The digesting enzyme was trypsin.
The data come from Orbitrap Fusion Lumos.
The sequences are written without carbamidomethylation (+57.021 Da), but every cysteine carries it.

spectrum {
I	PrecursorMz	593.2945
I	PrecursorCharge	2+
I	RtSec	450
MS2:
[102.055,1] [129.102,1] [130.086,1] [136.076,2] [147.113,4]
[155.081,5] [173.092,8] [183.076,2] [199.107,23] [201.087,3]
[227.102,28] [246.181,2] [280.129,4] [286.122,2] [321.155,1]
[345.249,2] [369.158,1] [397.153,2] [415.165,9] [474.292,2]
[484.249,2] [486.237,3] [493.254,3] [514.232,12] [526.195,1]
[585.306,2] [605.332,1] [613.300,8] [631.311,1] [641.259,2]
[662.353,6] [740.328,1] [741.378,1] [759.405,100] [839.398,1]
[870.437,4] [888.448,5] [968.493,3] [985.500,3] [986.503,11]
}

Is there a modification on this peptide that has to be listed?
None to report.

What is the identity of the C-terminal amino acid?
K, lysine.

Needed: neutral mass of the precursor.
M = (m/z − 1.00728) × 2 = 1184.574 Da.

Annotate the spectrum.
a1 at 102.06, y1-H2O at 129.10, y1-NH3 at 130.09, y1 at 147.11, PG internal at 155.08, a2 at 173.09, b2-H2O at 183.08, PE-CO internal at 199.11, b2 at 201.09, PE internal at 227.10, y2 at 246.18, b3-H2O at 280.13, PGM internal at 286.12, y3 at 345.25, EPGM internal at 415.17, y4 at 474.29, y9-H2O++ at 484.25, y9++ at 493.25, PGMEV internal at 514.23, y5 at 605.33, PGMEVV internal at 613.30, PEPGME internal at 641.26, y6 at 662.35, y7 at 759.41, y8-H2O at 870.44, y8 at 888.45, y9 at 985.50

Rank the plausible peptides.
EAPEPGMEVVK, 99%

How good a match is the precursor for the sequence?
The computed m/z is 593.2946; the error is therefore -0.2 ppm.

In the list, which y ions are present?
y1, y2, y3, y4, y5, y6, y7, y8 and y9.

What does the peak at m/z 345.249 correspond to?
Identity of m/z 345.249: y3 - the last 3 residues (VVK), charge 1+.

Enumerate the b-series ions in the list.
b2.